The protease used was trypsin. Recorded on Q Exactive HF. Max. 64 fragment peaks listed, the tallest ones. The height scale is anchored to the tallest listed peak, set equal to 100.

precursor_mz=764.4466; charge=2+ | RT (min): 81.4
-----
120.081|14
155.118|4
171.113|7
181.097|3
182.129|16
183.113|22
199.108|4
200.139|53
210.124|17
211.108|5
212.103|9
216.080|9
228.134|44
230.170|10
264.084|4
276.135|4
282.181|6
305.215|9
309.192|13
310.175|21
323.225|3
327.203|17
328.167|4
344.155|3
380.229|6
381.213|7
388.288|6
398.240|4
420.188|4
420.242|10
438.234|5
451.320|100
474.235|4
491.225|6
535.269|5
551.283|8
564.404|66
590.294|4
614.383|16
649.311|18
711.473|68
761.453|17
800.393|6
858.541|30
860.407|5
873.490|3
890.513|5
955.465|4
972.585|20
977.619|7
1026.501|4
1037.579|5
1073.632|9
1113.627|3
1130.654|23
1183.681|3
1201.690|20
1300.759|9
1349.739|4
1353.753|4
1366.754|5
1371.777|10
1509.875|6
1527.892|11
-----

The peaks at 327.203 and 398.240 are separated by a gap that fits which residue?
Gap: 71.037 | Match: alanine (A) | Residue mass: 71.037

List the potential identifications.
{"QVVAGTNFFIK(tmtpro)": "99%"}

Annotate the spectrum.
ion	m/z
y1	451.320
y2	564.404
y3	711.473
y4	858.541
y5	972.585
y6	1073.632
y7	1130.654
y8	1201.690
y9	1300.759
b2	228.134
b3	327.203
b4	398.240
y7-NH3	1113.627
y8-H2O	1183.681
b2-H2O	210.124
b2-NH3	211.108
b3-H2O	309.192
b3-NH3	310.175
b4-H2O	380.229
b4-NH3	381.213
b5-NH3	438.234
b8-NH3	800.393
a2	200.139
prec	1527.892
int(VA)	171.113
int(AGTN)	344.155
int(GTNF)	420.188
imm. F	120.081
intact tag	305.215

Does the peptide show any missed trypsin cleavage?
There are none.